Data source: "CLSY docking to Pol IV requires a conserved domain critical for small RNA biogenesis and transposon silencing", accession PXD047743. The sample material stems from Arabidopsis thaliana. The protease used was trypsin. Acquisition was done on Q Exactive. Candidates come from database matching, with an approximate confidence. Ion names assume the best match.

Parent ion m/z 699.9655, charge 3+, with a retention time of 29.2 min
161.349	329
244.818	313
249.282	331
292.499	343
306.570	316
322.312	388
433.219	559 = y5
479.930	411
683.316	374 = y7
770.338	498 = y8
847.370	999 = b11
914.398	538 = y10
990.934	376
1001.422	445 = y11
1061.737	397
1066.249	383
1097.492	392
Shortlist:
* SGGRGSSSGGGYSSGSSSYGSGGR (fairly high)
Modifications: none
Elemental formula: C80H124N30O37
Backbone bonds with an ion: 6 of 23
Source protein: Keratin, type II cytoskeletal 2 epidermal (KRT2, P35908)
Neutral mass: 2096.875 Da
Peptide ends: one end was not made by the enzyme
Order not shown by the fragments: S1-G11, Y12-S13, G15-S16, S18-Y19, G20-R24